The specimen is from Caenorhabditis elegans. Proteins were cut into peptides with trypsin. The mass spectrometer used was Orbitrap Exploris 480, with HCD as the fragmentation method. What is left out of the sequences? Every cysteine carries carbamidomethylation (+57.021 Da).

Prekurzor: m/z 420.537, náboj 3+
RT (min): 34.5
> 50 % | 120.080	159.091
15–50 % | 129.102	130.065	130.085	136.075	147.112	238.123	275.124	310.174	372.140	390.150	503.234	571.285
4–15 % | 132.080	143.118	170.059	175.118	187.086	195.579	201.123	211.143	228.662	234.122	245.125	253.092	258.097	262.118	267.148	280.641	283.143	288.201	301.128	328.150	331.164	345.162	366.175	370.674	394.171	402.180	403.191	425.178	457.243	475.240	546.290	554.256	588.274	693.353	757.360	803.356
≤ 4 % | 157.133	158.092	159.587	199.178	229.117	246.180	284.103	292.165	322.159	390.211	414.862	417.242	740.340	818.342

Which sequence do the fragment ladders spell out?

A neutral mass of 1258.589 Da follows from the precursor at m/z 420.537 with charge 3+.

y series from the C-terminal end, starting value H2O + H+ (19.018):
y1 147.112: +128.094 = K
y2 310.174: +163.062 = Y
y3 457.243: +147.069 = F
y4 571.285: +114.042 = N
y5 757.360: +186.075 = W
From: last y ion; to: whole peptide (MH+); difference: 502.24 = residues not identified by this step

b-ion ladder, read starting at the N-terminus, from a single proton (1.007):
b2 275.124: +274.117 = tentatively H + H
b3 390.150: +115.026 = D
b4 503.234: +113.084 = L/I
b6 803.356: +300.122 = perhaps H + Y, or N + W (order unknown)
Taking water and the last b ion from MH+ leaves 438.23 = residues not identified by this step

That gives [274.117 Da]DLWNFYK; these steps do not settle the rest. L stands for leucine or isoleucine, which have the same mass.

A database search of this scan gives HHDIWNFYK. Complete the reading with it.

HH accounts for the 274.117 gap (calc. 274.118).
Total: 1258.588 Da calculated, 1258.589 Da from the precursor.

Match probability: 99%
Peaks accounted for:
120.080: imm. F
129.102: y1-H2O
130.085: y1-NH3
136.075: imm. Y
147.112: y1
159.091: imm. W
195.579: b3++
201.123: int. DI-CO
229.117: int. DI
234.122: int. NF-CO
253.092: int. HD
262.118: int. NF
275.124: b2
292.165: y2-H2O
301.128: int. WN
310.174: y2
345.162: b5++
366.175: int. HDI
370.674: y5-NH3++
372.140: b3-H2O
390.150: b3
402.180: b6++
414.862: prec-NH3+++
425.178: int. NFY
457.243: y3
475.240: a4
503.234: b4
554.256: y4-NH3
571.285: y4
740.340: y5-NH3
757.360: y5
803.356: b6